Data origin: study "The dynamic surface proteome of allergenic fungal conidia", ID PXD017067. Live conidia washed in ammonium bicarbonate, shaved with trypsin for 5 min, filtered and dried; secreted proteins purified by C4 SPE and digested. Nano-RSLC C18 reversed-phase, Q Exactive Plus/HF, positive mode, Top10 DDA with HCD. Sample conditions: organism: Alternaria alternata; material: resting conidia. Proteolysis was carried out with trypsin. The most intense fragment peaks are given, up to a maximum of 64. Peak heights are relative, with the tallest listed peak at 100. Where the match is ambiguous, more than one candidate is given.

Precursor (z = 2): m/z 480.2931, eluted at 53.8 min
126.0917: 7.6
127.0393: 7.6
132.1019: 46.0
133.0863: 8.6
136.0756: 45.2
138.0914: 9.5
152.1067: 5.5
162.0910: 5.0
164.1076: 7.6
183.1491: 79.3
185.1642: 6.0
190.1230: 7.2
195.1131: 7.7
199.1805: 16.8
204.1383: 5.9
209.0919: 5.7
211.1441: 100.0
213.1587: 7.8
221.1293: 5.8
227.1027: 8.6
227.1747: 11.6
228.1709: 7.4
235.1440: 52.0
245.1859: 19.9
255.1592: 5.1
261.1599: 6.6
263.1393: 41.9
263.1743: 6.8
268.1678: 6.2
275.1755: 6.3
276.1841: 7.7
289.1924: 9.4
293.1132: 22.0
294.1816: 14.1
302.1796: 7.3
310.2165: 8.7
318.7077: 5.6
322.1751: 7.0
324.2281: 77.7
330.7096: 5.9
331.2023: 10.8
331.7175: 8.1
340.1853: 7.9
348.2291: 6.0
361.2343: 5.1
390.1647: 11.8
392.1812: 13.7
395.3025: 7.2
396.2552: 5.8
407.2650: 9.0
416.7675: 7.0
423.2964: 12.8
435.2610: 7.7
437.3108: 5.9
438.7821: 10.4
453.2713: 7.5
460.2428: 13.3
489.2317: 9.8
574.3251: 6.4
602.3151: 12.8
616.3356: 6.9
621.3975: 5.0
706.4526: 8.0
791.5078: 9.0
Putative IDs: {"VYEPILIL": 0.99}
Matched intensity: 41% | From protein: Ribosomal protein S9 (AA0117_g1466, A0A177E1C8) | Position in protein: 47-54 | Termini: one end was not made by the enzyme
Peaks accounted for: 132.10 y1 | 136.08 immonium Y | 227.17 y2-H2O | 235.14 a2 | 245.19 y2 | 263.14 b2 | 322.18 EPI-H2O internal | 324.23 PIL internal | 340.19 EPI internal | 390.16 YEP internal | 392.18 b3 | 437.31 PILI internal | 453.27 EPIL internal | 489.23 b4 | 574.33 a5 | 602.32 b5